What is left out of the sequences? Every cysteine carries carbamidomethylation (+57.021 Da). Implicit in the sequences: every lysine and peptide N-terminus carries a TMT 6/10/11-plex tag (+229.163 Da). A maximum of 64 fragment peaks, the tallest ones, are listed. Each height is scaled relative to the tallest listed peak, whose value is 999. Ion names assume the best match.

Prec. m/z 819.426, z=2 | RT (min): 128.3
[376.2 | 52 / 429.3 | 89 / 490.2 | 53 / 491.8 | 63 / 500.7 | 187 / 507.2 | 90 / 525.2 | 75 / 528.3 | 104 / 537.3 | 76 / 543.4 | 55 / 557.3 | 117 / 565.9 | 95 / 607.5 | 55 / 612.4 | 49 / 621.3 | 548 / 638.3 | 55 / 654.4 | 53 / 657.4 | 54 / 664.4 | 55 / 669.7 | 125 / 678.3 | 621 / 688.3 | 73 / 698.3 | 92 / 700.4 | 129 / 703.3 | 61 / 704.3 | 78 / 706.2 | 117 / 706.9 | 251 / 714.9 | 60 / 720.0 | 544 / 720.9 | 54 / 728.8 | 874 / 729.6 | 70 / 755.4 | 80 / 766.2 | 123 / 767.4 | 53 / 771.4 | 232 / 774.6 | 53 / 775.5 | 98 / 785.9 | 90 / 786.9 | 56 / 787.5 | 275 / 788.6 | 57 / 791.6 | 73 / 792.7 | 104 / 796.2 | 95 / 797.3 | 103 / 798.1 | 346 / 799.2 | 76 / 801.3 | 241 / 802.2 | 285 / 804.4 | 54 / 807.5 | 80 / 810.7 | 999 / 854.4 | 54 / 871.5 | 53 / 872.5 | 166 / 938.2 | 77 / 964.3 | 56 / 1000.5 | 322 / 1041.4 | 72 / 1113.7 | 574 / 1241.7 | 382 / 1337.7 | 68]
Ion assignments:
| m/z | ion |
|---|---|
| 507.2 | y(4)-H2O |
| 525.2 | y(4) |
| 537.3 | b(3) |
| 557.3 | b(8) 2+ |
| 638.3 | y(5) |
| 678.3 | b(10) 2+ |
| 700.4 | b(4) |
| 728.8 | b(11) 2+ |
| 766.2 | y(6) |
| 767.4 | y(6) isotope |
| 771.4 | b(5) |
| 810.7 | precursor-H2O 2+ |
| 854.4 | b(6)-H2O |
| 872.5 | b(6) |
| 1000.5 | b(7) |
| 1113.7 | b(8) |
| 1241.7 | b(9) |
| 1337.7 | b(10)-H2O |
Possible sequences:
- LGHYATQLQNTY	99%
Calculated mass: 1636.8412 Da
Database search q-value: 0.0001
Measured neutral mass: 1636.837 Da
Termini: one end was not made by the enzyme

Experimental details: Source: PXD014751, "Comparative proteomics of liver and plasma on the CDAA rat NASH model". The sample was prepared from Rattus norvegicus. Protease used: trypsin. The instrument in this experiment was Orbitrap Fusion Lumos; ions were fragmented by CID. The fragment scans are low resolution (about ±0.5 m/z).